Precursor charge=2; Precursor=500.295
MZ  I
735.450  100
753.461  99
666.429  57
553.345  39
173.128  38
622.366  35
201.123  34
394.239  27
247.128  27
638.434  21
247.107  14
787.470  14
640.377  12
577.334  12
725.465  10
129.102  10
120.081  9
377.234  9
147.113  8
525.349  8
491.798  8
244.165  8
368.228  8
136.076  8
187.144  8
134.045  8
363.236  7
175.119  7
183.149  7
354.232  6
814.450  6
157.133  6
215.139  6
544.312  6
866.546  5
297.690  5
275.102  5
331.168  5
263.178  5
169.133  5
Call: LRSPVISID, probability 95%
Bond coverage: 4 of 8
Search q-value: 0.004
Precursor neutral mass: 998.575 Da
Residues whose order the peaks leave open: L1-V5
Marked peaks:
y1+ +D: 134.045
y2+ +I: 247.128
b5+: 553.345
b6+ +I: 666.429
b7+ +S: 753.461
b7++: 377.234
b8+ +I: 866.546
b7-H2O+: 735.450
b7-H2O++: 368.228
a5+: 525.349
a6+: 638.434
a7+: 725.465
internal-IS-CO: 173.128
internal-IS: 201.123

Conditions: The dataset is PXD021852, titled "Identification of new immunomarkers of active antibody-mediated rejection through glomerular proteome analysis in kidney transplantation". This sample is of Homo sapiens origin. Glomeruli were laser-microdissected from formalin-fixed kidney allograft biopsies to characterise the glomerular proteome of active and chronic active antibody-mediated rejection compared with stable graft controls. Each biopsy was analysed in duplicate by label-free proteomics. Conditions of this sample: material: laser-microdissected glomeruli from FFPE kidney allograft biopsy. The protease used was trypsin. The experiment used Orbitrap Fusion Lumos as its mass spectrometer.